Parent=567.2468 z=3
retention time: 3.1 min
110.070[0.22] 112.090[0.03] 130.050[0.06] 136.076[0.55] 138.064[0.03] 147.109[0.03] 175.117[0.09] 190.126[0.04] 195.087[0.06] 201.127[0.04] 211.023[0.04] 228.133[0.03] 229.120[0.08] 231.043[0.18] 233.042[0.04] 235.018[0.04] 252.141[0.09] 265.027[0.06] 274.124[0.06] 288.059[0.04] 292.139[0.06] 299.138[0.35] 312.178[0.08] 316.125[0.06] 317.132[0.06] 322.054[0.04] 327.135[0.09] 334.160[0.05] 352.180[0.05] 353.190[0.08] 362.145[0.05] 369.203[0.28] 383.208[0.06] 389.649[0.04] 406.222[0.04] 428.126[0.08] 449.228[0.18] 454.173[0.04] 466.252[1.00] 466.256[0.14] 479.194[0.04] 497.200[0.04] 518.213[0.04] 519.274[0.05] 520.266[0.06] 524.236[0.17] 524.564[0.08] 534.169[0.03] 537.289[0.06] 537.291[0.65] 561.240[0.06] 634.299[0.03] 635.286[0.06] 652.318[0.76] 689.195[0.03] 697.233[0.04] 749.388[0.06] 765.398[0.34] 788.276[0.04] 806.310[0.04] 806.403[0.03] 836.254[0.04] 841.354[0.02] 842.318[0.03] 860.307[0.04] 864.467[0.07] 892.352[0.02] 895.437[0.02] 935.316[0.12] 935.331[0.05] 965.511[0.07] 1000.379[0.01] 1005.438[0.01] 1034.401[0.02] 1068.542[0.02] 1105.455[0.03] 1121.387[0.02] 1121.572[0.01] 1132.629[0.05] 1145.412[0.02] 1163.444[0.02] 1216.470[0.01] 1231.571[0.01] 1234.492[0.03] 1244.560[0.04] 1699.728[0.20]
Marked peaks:
  110.070 immonium H
  136.076 immonium Y
  175.117 y1
  195.087 int. GH
  229.120 int. ID
  292.139 int. PGH
  299.138 a2
  312.178 y2
  327.135 b2
  369.203 y3
  383.208 y7(2+)
  449.228 y4-NH3
  466.252 y4
  520.266 y5-NH3
  537.289 y5
  561.240 parent-H2O(3+)
  634.299 y6-H2O
  635.286 y6-NH3
  652.318 y6
  765.398 y7
  836.254 b4
  864.467 y8
  935.331 b5
  965.511 y9
  1145.412 b7-H2O
  1163.444 b7
  1216.470 b8-H2O
  1234.492 b8
  1699.728 parent
Putative IDs:
- YYC[Glutathione]TVIDAPGHR, probability 0.90
Modified residues: glutathionylation on C3; Formula: C72H106N20O24S2; Calculated mass: 1698.7130 Da; Matched intensity: 60%; Bonds covered: 10 of 11; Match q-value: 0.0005; Order taken from the database: none

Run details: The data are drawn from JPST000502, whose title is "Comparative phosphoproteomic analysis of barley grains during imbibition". Sample details: organism: Hordeum vulgare; strain: Golden Promise; material: embryo; extract: phosphopeptide enrichment (HAMMOC, titania). Protease used: trypsin. MS instrument: TripleTOF 5600.